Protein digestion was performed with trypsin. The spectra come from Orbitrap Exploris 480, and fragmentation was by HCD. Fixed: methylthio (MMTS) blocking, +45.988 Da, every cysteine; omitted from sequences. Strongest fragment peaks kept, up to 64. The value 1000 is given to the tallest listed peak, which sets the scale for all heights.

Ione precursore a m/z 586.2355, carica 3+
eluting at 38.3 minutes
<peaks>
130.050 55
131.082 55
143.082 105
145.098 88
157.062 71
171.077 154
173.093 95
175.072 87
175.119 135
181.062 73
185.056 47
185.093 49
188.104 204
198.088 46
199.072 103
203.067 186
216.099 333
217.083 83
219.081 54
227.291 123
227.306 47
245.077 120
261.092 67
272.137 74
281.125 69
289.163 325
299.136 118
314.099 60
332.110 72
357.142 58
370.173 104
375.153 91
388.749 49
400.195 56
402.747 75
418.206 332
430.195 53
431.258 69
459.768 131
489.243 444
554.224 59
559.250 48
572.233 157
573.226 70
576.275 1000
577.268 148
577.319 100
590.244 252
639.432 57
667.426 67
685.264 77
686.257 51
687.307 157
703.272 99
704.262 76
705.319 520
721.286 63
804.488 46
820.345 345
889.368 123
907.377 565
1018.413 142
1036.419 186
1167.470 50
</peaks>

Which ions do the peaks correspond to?
175.119 -> y(1); 289.163 -> y(2); 418.206 -> y(3); 489.243 -> y(4); 576.275 -> y(5); 705.319 -> y(6); 820.345 -> y(7); 907.377 -> y(8); 1036.419 -> y(9); 1167.470 -> y(10); 685.264 -> y(12)++; 216.099 -> b(2); 590.244 -> b(6); 721.286 -> b(7); 272.137 -> y(2)-NH3; 400.195 -> y(3)-H2O; 559.250 -> y(5)-NH3; 687.307 -> y(6)-H2O; 889.368 -> y(8)-H2O; 1018.413 -> y(9)-H2O; 198.088 -> b(2)-H2O; 199.072 -> b(2)-NH3; 299.136 -> b(3)-H2O; 370.173 -> b(4)-H2O; 572.233 -> b(6)-H2O; 703.272 -> b(7)-H2O; 704.262 -> b(7)-NH3; 188.104 -> a(2); 145.098 -> int(TA-CO); 173.093 -> int(TA); 175.072 -> int(SD-CO); 185.056 -> int(SD-H2O); 203.067 -> int(SD); 217.083 -> int(ES); 245.077 -> int(DE); 261.092 -> int(ME); 314.099 -> int(ESD-H2O); 332.110 -> int(ESD); 375.153 -> int(TASD)

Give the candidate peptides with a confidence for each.
NTTASDMESDESAENR (firm)

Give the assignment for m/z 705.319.
m/z 705.319 is due to y(6), that is, the last 6 residues (ESAENR), charge 1+.

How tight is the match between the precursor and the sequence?
The mass error is -0.4 ppm, as the calculated m/z is 586.2357.

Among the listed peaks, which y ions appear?
y1, y2, y3, y4, y5, y6, y7, y8, y9, y10 and y12.